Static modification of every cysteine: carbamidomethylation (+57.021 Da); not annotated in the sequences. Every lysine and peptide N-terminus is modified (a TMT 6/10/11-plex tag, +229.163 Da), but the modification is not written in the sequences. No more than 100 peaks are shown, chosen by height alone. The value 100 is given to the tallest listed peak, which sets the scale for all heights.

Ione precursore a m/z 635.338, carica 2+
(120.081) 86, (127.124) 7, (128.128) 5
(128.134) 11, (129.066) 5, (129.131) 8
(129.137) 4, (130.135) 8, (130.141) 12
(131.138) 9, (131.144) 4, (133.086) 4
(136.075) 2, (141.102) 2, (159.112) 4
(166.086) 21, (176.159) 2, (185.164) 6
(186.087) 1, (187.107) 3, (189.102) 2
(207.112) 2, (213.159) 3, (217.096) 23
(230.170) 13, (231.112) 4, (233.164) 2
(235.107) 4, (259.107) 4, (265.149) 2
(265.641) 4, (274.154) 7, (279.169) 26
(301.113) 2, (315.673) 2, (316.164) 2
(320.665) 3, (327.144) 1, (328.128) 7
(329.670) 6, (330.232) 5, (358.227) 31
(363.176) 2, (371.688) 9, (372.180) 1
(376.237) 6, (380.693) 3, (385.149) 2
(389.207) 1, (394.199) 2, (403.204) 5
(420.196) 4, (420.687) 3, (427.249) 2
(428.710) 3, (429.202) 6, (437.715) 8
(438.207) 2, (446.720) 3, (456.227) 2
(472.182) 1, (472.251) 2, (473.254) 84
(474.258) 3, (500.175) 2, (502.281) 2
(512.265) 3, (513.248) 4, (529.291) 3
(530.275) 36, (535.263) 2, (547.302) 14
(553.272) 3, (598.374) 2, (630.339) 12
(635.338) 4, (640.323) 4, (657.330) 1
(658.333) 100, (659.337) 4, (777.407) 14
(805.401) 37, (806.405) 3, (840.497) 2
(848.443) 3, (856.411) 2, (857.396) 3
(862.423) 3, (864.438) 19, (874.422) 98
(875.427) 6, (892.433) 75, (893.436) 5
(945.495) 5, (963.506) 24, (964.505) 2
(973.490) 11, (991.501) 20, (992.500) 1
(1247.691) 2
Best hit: QDGQFSVLF
Reliability: 0.99
Formula: C56[13C]4H89N12[15N]O17 | Monoisotopic mass: 1268.6604 Da | Share of listed intensity explained: 84% | Bonds covered: 8 of 8 | From protein: Alpha-2-HS-glycoprotein (AHSG, P12763) | Species: Bos taurus | Peptide ends: one end was not made by the enzyme | Residues whose order the peaks leave open: none
Assignments: {"166.09": "y1", "279.17": "y2", "358.23": "b1", "473.25": "b2", "530.28": "b3", "658.33": "b4", "805.40": "b5", "892.43": "b6", "991.50": "b7", "456.23": "b2-NH3", "512.27": "b3-H2O", "513.25": "b3-NH3", "640.32": "b4-H2O", "874.42": "b6-H2O", "973.49": "b7-H2O", "330.23": "a1", "502.28": "a3", "630.34": "a4", "777.41": "a5", "864.44": "a6", "963.51": "a7", "635.34": "prec++", "159.11": "SV-CO internal", "185.16": "VL-CO internal", "186.09": "GQ internal", "187.11": "SV internal", "207.11": "FS-CO internal", "213.16": "VL internal", "217.10": "FS-H2O internal", "235.11": "FS internal", "301.11": "DGQ internal", "120.08": "imm F", "230.17": "intact tag", "127.12": "reporter ion", "128.13": "reporter ion", "128.13": "reporter ion", "129.13": "reporter ion", "129.14": "reporter ion", "130.14": "reporter ion", "130.14": "reporter ion", "131.14": "reporter ion", "131.14": "reporter ion", "474.26": "b2 13C", "659.34": "b4 13C", "806.41": "b5 13C", "875.43": "b6-H2O 13C", "893.44": "b6 13C", "964.51": "a7 13C", "992.50": "b7 13C"}

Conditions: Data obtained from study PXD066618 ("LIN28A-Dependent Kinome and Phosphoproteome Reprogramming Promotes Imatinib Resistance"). Species sampled: Homo sapiens. The study compares the proteome and phosphoproteome of the K562 chronic myeloid leukemia cell line with an imatinib-resistant derivative (ImR), cultured with or without imatinib, to find mediators of tyrosine kinase inhibitor resistance. Further TMT plexes compare ImR cells with LIN28A shRNA knockdown against scrambled control, and K562 cells overexpressing LIN28A against empty vector. Each run is a high-pH fraction of one multiplexed TMT-11plex pool, so conditions are mixed within each run. Recorded for this sample: material: cells; medium: IMDM with GlutaMAX and 10% fetal bovine serum; extract: pSer/pThr phosphopeptides (Ti4+-IMAC). Digestion of the proteins employed trypsin. The fragmentation method was HCD, and the measurements were made on Q Exactive Plus.